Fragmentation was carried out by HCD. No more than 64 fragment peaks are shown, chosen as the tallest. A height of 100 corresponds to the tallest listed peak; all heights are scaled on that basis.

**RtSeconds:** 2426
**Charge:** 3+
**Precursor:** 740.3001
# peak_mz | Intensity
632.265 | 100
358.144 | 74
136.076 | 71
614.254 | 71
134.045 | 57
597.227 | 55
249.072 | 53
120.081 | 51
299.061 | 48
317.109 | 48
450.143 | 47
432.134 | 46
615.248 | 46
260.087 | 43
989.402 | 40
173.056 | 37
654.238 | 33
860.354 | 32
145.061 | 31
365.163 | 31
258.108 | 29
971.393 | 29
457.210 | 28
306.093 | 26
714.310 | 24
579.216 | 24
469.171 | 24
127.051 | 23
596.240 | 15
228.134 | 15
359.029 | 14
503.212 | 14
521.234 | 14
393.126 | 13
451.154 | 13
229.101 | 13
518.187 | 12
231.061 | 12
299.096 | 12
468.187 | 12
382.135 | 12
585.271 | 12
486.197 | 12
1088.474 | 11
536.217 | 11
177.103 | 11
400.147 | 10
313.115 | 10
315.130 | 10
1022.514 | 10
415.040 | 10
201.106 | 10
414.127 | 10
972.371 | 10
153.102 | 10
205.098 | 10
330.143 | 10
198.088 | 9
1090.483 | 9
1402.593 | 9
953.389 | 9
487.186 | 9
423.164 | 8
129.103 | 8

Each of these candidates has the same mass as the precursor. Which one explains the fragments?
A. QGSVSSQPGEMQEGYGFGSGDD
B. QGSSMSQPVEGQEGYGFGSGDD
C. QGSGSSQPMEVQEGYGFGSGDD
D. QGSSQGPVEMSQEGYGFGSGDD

C - QGSGSSQPMEVQEGYGFGSGDD.

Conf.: 99%
Fragment assignments:
120.081  immonium F
127.051  int. GS-H2O
134.045  y1
136.076  immonium Y
145.061  int. GS
173.056  int. GD
177.103  int. GF-CO
201.106  int. PM-CO
205.098  int. GF
228.134  int. VQ
229.101  int. PM
231.061  y2-H2O
249.072  y2
258.108  int. QE
260.087  int. SGD
306.093  y3
313.115  b4-NH3
315.130  int. QEG
317.109  int. GSGD
330.143  b4
358.144  int. PME
393.126  y4
400.147  b5-NH3
432.134  y5-H2O
450.143  y5
457.210  int. PMEV
486.197  b6-H2O
585.271  int. PMEVQ
614.254  b7-H2O
632.265  b7
654.238  y7
714.310  int. PMEVQE
860.354  b9
971.393  b10-H2O
972.371  b10-NH3
989.402  b10
1088.474  b11
1402.593  b14